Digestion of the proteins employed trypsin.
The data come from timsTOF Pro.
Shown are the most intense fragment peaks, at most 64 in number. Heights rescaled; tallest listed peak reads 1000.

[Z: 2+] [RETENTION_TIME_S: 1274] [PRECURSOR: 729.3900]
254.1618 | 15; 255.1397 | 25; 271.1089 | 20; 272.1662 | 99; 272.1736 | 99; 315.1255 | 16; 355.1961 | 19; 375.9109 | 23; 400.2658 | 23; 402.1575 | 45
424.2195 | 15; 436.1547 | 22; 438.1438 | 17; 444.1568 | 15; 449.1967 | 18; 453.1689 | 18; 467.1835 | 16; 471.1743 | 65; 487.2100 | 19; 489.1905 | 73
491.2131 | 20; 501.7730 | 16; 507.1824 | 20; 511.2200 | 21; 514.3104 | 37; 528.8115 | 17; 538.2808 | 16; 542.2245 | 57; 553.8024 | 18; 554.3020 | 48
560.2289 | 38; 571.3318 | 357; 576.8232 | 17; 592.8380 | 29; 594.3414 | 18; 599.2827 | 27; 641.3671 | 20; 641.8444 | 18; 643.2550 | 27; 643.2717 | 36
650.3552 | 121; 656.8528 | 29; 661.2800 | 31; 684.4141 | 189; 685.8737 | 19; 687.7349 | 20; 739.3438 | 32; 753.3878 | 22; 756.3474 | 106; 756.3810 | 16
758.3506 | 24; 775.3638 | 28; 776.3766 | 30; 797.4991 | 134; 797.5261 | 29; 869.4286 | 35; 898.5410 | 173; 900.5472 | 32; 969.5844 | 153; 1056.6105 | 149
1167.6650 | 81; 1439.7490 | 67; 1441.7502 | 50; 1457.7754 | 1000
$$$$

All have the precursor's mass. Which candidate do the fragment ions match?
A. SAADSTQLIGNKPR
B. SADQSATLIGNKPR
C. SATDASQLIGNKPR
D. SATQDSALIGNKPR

Answer: B
b and y ions matched in the spectrum: 9 for A, 17 for B, 9 for C and 9 for D.

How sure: very high
Peaks accounted for: 272.1736 = y2; 400.2658 = y3; 514.3104 = y4; 571.3318 = y5; 684.4141 = y6; 797.4991 = y7; 898.5410 = y8; 969.5844 = y9; 1056.6105 = y10; 528.8115 = y10²⁺; 592.8380 = y11²⁺; 650.3552 = y12²⁺; 685.8737 = y13²⁺; 402.1575 = b4; 489.1905 = b5; 560.2289 = b6; 661.2800 = b7; 254.1618 = y2-H2O; 554.3020 = y5-NH3; 641.8444 = y12-NH3²⁺; 542.2245 = b6-H2O; 643.2717 = b7-H2O; 756.3474 = b8-H2O; 869.4286 = b9-H2O; 1457.7754 = p